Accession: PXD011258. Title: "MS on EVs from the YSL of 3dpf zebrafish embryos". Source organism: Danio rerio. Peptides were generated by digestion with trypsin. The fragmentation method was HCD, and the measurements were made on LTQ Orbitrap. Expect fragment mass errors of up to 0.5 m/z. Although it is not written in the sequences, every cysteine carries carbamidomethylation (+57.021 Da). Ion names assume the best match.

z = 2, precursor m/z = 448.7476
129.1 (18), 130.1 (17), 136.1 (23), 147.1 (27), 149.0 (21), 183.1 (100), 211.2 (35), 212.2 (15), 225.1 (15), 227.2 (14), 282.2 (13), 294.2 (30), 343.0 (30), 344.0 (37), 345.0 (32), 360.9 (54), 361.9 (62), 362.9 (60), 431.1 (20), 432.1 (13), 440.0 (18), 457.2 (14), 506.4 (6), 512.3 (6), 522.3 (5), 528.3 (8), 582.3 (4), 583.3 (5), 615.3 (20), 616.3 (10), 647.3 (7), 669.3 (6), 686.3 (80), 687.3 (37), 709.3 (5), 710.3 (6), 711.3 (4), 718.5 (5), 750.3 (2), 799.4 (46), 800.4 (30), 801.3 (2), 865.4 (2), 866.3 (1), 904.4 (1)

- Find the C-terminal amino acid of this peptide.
  It is lysine (K).

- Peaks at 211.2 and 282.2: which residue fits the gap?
  gap=71.0; residue=alanine (A); residue mass=71.0

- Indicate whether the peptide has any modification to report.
  Negative.

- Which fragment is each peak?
    129.1 y1-H2O
  136.1 imm. Y
  147.1 y1
  183.1 a2
  211.2 b2
  282.2 b3
  294.2 y2
  344.0 y6^2
  440.0 p-H2O^2
  457.2 y3
  528.3 y4
  615.3 y5
  616.3 y5 M+1
  669.3 y6-NH3
  686.3 y6
  687.3 y6 M+1
  750.3 b7
  799.4 y7
  800.4 y7 M+1

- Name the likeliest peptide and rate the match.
  PLASAYFK (99%)

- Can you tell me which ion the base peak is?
  m/z 183.1 is due to a2, that is, the first 2 residues (PL), charge 1+, minus CO.

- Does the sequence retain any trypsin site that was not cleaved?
  Missed cleavages: none.

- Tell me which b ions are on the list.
  b2, b3 and b7.